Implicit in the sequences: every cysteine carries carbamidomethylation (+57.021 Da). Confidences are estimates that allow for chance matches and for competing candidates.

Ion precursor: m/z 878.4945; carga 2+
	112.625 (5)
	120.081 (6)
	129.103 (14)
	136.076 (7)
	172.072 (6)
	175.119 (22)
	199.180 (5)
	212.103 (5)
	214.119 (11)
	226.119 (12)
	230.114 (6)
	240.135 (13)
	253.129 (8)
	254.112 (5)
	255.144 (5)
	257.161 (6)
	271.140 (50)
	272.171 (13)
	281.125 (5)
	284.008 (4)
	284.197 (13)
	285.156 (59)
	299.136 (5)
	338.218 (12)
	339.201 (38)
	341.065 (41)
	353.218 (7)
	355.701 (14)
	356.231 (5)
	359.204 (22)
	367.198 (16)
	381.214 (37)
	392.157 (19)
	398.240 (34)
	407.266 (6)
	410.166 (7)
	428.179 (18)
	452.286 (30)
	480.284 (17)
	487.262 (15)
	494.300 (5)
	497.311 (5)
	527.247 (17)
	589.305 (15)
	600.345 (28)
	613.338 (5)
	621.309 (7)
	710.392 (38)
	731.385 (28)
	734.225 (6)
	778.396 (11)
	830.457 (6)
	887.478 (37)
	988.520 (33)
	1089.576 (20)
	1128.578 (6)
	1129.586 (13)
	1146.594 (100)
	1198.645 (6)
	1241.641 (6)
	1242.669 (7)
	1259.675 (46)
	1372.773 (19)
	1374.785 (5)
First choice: VNGLLIGTTGVMLQSPR - secure, 99%
Chemical formula: C76H134N22O23S; Theoretical neutral mass: 1754.9713 Da; Mass error: +1.8 ppm; Bonds covered: 15 of 16; Protein: Suppressor of cytokine signaling 6 (SOCS6, O14544); Taxon: Homo sapiens
Fragment ions: y1+ (175.119); y2+ (272.171); y3+ (359.204); y4+ (487.262); y5+ (600.345); y6+ (731.385); y7+ (830.457); y8+ (887.478); y9+ (988.520); y10+ (1089.576); y11+ (1146.594); y12+ (1259.675); y13+ (1372.773); b2+ (214.119); b3+ (271.140); b5+ (497.311); y2-NH3+ (255.144); y11-H2O+ (1128.578); y12-NH3+ (1242.669); b3-H2O+ (253.129); b3-NH3+ (254.112); b4-NH3+ (367.198); b5-NH3+ (480.284); int. NG (172.072); int. GLL (284.197); int. NGL (285.156); int. NGLL (398.240)

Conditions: The sample material stems from Homo sapiens. The spectra were recorded with HCD fragmentation.